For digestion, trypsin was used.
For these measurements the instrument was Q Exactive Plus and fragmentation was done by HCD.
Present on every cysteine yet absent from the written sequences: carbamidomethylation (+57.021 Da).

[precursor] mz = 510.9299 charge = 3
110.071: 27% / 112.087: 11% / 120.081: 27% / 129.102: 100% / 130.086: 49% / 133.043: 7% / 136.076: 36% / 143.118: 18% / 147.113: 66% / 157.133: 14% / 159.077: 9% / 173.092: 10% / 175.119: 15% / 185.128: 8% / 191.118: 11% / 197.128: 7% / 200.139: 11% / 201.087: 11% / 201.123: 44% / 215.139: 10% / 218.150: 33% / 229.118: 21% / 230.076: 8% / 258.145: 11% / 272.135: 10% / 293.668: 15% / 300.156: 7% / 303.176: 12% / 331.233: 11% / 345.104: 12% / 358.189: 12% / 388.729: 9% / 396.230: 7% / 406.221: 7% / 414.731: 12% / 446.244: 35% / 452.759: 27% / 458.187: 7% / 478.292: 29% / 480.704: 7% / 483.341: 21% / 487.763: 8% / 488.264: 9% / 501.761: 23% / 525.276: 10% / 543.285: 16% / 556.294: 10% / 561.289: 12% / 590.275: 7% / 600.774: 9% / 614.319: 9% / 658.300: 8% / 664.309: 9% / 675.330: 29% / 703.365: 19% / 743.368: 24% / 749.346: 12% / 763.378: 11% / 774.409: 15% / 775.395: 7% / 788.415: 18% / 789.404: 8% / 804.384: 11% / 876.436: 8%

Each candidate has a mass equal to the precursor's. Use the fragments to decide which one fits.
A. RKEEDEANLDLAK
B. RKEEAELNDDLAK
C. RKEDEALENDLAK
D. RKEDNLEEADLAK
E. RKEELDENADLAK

B, RKEEAELNDDLAK. Tally of matched b and y ions: 5 for A, 10 for B, 5 for C, 6 for D and 5 for E.

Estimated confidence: firm, 99%
What each peak is:
y(1): 147.113
y(2): 218.150
y(3): 331.233
y(5): 561.289
y(6): 675.330
y(7): 788.415
b(4): 543.285
b(5): 614.319
b(6): 743.368
b(10)++: 600.774
y(1)-H2O: 129.102
y(1)-NH3: 130.086
y(2)-H2O: 200.139
y(2)-NH3: 201.123
y(6)-NH3: 658.300
b(4)-H2O: 525.276
internal-DLA: 300.156
internal-NDD: 345.104
internal-LNDD: 458.187
R-NH3 immonium: 112.087